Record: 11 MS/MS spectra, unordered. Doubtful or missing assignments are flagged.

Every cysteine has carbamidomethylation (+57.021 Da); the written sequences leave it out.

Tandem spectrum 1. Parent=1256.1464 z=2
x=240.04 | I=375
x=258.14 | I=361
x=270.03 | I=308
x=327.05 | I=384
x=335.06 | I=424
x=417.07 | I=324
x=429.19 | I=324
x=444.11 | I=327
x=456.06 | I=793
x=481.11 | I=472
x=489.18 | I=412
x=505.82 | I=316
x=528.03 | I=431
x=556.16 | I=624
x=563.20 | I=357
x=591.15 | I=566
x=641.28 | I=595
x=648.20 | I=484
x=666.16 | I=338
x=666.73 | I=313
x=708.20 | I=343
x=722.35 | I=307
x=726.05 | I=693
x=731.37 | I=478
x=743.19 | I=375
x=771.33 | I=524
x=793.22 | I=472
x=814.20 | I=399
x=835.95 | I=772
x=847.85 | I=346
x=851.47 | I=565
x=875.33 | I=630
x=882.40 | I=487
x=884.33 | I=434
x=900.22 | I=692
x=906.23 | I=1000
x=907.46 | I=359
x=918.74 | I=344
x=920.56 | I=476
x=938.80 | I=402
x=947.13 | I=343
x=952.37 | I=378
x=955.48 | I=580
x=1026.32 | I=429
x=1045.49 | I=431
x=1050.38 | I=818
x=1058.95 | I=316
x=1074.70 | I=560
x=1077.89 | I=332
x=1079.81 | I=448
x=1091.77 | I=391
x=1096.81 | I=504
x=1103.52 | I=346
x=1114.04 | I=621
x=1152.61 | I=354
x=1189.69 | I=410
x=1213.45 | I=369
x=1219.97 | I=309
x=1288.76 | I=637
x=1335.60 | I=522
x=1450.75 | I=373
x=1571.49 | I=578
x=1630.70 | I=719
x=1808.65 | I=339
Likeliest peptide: not identified
Precursor neutral mass: 2510.278 Da

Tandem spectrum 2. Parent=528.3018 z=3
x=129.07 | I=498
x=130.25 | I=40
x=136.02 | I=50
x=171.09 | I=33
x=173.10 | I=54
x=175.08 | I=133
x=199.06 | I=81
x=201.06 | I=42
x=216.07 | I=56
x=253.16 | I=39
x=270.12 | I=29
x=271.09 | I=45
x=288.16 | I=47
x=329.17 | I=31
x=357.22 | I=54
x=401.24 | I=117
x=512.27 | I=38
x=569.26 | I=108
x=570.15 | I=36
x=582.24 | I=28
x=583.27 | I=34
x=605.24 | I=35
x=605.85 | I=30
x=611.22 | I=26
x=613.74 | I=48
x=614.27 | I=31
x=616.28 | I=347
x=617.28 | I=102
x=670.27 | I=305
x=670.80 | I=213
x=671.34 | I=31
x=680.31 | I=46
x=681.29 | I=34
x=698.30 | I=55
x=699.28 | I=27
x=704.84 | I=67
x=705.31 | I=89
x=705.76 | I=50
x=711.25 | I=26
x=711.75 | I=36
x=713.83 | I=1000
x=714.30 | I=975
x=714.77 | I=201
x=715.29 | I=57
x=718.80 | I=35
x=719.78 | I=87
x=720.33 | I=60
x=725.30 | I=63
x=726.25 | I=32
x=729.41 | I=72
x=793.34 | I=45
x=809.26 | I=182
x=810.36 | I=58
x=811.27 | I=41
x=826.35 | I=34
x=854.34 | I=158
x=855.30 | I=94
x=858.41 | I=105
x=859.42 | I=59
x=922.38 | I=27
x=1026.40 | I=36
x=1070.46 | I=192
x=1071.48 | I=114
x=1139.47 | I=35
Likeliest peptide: unassigned
Precursor neutral mass: 1581.884 Da

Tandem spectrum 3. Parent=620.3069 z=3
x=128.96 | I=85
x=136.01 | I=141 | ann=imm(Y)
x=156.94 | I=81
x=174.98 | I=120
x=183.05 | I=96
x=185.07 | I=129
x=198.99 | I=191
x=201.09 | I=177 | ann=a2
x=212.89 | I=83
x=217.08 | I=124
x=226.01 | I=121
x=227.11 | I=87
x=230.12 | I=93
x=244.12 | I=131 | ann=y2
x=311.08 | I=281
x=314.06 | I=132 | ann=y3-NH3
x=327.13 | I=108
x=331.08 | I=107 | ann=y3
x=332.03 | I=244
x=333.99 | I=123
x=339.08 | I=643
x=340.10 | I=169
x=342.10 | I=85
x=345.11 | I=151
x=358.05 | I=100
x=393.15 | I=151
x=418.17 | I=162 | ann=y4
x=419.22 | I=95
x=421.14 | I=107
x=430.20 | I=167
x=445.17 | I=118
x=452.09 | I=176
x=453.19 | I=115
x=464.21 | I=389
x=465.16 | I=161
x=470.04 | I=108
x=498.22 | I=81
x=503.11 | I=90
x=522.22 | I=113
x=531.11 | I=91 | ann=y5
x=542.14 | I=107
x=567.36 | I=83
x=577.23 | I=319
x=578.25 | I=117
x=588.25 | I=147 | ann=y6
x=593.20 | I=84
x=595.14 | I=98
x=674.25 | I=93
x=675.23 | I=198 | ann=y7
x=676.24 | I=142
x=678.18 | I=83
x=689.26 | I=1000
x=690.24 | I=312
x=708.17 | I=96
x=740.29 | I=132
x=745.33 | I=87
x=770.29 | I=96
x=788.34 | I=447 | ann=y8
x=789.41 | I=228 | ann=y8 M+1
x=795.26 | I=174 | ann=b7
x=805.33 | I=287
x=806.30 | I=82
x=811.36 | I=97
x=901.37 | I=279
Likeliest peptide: EVSSYTQEFLSGISSPK
Est. probability: 98%
Could also be: none found
Bonds covered: 8 of 16
From protein: DUF4335 domain-containing protein (Tery_0310, Q119N7)
Precursor neutral mass: 1857.899 Da
Order not shown by the fragments: E1-Q7, E8-F9, P16-K17

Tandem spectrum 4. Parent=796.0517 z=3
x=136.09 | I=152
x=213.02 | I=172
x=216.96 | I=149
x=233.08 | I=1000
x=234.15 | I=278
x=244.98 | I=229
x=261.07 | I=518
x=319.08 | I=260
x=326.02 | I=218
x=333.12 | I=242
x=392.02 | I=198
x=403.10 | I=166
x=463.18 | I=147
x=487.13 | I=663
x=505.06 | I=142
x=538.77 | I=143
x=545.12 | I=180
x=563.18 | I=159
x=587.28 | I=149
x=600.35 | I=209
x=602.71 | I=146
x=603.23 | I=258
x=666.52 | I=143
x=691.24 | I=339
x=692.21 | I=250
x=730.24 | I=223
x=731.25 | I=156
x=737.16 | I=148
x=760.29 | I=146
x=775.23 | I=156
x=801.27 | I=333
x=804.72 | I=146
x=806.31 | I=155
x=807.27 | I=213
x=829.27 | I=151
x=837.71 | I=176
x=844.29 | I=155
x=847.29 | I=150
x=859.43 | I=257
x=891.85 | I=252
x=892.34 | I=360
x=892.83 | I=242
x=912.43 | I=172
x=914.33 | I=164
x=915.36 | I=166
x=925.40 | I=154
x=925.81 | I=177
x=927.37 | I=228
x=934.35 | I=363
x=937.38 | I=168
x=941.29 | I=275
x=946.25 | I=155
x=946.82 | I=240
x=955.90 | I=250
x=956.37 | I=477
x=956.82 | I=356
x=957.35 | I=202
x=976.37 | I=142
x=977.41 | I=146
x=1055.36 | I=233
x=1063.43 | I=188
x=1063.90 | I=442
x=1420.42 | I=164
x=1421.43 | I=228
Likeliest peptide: no reliable match
Precursor neutral mass: 2385.133 Da

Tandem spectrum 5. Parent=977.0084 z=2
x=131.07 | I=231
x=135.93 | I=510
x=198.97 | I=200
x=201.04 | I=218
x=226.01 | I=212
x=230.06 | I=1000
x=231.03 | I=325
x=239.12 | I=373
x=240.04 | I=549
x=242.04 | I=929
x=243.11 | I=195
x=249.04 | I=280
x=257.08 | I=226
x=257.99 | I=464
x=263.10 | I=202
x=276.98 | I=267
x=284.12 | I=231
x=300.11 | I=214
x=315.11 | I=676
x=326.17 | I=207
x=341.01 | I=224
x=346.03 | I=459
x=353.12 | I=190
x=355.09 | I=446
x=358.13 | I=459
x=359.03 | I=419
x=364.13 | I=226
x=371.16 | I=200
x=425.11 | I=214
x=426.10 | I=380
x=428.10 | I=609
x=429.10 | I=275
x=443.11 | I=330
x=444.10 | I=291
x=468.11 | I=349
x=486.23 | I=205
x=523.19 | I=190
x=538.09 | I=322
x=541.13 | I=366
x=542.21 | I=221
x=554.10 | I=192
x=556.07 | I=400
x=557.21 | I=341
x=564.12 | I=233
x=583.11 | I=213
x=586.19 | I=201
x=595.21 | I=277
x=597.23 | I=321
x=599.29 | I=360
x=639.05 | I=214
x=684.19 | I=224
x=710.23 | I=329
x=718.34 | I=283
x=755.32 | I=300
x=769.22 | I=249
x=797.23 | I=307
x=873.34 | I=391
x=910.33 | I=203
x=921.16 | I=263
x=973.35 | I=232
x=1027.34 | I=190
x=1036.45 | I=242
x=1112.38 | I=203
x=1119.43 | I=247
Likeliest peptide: no peptide assigned
Precursor neutral mass: 1952.002 Da

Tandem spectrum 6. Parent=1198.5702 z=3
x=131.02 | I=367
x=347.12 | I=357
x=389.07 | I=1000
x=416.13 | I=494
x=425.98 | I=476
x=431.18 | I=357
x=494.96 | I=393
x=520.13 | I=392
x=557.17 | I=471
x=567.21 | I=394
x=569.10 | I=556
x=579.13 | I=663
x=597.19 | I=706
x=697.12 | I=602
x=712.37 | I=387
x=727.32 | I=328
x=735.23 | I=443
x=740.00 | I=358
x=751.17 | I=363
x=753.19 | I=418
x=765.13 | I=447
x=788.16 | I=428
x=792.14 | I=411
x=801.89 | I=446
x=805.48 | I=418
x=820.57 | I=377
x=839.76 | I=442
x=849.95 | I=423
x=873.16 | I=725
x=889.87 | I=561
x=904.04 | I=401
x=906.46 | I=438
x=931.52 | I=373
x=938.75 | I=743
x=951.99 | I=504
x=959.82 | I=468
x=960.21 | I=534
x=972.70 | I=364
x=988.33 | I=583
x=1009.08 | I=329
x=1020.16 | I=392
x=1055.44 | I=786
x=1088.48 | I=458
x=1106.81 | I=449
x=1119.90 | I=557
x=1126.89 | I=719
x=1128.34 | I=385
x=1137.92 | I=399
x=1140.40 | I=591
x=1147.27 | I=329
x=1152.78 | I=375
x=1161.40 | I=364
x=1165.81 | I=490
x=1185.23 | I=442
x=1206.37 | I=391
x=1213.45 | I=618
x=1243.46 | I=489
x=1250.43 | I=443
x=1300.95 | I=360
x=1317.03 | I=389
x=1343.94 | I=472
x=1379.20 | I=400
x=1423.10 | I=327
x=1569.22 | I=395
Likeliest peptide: none found
Precursor neutral mass: 3592.689 Da

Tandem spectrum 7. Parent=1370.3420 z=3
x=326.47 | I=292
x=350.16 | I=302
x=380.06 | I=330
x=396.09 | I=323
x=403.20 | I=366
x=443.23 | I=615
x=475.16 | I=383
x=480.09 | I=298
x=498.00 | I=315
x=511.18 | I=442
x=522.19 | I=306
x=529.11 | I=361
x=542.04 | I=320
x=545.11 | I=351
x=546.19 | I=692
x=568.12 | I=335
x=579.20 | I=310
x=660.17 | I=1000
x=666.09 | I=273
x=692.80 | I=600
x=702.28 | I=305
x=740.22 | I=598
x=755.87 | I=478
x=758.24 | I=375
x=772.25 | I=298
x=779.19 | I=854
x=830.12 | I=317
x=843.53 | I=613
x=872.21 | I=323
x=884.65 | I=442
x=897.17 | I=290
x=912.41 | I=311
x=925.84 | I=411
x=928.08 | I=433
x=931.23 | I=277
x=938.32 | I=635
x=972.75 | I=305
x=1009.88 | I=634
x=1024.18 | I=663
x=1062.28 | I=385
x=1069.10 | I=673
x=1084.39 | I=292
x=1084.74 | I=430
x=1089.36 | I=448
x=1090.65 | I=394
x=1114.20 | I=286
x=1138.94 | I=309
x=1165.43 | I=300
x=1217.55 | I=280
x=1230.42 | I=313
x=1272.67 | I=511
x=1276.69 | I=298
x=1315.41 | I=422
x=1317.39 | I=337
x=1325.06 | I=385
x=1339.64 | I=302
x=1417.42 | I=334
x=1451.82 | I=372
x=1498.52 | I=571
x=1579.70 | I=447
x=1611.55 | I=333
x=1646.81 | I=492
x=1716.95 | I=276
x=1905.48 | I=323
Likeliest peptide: none found
Precursor neutral mass: 4108.004 Da

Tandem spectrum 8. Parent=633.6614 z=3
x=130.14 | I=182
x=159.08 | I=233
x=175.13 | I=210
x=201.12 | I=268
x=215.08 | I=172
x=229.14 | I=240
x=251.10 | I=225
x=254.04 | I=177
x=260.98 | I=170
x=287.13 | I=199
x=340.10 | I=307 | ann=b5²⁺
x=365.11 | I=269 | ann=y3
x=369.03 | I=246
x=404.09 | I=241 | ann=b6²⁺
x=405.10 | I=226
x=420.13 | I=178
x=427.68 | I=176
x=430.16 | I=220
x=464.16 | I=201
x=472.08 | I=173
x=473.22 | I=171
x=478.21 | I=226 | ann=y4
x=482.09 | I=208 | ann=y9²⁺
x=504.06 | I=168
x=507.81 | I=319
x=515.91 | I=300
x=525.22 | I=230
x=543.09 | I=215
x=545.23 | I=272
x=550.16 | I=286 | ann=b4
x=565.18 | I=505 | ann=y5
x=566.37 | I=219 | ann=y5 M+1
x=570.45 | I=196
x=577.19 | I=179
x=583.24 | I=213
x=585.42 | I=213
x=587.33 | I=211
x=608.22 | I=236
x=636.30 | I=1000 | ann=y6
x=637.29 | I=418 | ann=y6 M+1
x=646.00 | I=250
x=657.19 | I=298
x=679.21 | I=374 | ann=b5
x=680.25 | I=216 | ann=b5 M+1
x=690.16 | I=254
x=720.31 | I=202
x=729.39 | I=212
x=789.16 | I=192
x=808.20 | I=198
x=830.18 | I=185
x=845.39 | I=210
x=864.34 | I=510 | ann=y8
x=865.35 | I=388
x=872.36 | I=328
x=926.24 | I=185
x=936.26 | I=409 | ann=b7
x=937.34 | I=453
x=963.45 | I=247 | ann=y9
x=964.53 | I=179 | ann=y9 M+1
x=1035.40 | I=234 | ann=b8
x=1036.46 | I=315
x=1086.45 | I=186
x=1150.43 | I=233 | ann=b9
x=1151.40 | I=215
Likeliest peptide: FRVM(ox)EQEVDIASLFAK
Est. probability: 99%
Could also be: none found
Bonds covered: 10 of 15
Precursor neutral mass: 1897.962 Da
Order not shown by the fragments: F1-M4, F14-K16

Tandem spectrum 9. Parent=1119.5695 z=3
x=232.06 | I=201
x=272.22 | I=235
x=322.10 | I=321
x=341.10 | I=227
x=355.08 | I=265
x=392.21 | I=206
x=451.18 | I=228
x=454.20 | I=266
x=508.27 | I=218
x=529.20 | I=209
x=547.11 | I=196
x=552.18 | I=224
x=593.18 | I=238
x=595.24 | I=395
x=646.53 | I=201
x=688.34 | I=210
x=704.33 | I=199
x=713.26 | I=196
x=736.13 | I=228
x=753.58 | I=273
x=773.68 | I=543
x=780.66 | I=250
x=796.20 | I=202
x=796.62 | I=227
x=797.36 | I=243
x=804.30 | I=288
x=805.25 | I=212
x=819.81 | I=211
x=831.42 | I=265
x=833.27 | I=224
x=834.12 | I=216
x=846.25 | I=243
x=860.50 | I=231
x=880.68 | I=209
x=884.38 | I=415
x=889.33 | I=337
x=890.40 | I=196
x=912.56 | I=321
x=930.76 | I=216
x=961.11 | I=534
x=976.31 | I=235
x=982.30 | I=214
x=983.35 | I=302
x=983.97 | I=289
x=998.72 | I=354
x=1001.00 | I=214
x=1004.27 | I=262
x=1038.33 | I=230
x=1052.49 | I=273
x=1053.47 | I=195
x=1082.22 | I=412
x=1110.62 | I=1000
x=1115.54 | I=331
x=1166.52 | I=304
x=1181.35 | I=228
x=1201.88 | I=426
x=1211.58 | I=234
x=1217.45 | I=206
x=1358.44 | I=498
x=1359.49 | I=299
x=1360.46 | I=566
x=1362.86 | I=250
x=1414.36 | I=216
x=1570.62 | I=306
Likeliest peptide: unidentified
Precursor neutral mass: 3355.687 Da

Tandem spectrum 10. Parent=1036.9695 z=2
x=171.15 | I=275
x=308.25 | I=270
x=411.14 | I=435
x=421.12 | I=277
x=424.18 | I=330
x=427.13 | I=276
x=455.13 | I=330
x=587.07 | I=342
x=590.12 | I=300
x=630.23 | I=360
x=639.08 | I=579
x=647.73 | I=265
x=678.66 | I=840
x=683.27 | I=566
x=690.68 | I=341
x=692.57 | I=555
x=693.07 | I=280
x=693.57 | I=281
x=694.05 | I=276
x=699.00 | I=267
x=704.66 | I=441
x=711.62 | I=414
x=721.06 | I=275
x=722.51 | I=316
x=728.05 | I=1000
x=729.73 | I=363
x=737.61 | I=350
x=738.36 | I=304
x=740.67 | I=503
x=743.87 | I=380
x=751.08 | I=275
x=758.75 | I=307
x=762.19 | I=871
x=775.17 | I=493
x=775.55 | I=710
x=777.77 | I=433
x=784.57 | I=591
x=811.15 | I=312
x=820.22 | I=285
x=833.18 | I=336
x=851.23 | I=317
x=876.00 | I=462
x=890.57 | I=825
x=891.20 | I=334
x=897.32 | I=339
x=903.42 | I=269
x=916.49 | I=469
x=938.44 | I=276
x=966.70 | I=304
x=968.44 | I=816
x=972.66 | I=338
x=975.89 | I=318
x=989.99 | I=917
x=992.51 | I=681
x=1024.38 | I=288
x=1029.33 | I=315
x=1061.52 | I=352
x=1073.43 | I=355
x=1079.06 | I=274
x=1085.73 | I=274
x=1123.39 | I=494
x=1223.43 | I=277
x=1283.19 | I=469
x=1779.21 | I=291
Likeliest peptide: no reliable match
Precursor neutral mass: 2071.924 Da

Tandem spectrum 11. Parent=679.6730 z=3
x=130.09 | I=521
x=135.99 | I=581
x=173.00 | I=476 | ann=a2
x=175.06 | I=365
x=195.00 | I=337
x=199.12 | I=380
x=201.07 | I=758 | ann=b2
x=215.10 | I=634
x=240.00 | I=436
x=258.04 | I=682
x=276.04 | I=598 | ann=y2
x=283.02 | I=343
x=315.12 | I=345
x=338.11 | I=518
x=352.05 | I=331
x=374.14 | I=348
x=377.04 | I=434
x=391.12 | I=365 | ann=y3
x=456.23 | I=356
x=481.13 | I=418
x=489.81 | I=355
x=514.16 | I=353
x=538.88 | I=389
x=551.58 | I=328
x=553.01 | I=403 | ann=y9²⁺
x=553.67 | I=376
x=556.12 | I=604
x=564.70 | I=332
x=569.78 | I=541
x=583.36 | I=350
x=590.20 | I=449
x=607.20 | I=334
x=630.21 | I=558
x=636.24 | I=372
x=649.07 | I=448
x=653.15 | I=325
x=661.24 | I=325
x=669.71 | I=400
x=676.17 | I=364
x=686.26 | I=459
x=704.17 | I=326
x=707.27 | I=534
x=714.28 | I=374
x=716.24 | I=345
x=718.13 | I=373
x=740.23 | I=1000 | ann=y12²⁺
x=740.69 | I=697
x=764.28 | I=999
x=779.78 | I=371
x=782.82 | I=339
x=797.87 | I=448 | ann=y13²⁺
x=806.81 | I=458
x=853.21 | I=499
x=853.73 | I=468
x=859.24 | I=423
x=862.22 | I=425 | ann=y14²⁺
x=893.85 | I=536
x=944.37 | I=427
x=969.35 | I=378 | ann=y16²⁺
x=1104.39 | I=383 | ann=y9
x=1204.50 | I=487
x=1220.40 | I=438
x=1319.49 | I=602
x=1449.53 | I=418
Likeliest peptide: VTLEDFLDDSRLEIDEK
Est. probability: 95%
Could also be: none found
Bonds covered: 8 of 16
From protein: Uncharacterized protein (Tery_1558, Q115I6)
Precursor neutral mass: 2035.997 Da
Order not shown by the fragments: F6-D8, D9-I14, E16-K17

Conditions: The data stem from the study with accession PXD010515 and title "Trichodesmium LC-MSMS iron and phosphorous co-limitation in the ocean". Organism of origin: Trichodesmium erythraeum IMS101. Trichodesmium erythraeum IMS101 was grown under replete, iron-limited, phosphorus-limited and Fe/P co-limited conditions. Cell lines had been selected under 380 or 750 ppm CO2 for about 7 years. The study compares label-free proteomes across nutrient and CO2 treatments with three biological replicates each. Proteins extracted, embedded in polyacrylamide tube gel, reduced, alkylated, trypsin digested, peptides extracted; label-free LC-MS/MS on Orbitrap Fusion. Proteolysis was carried out with trypsin. MS/MS acquired on Orbitrap Fusion. Expect fragment mass errors of up to 0.5 m/z.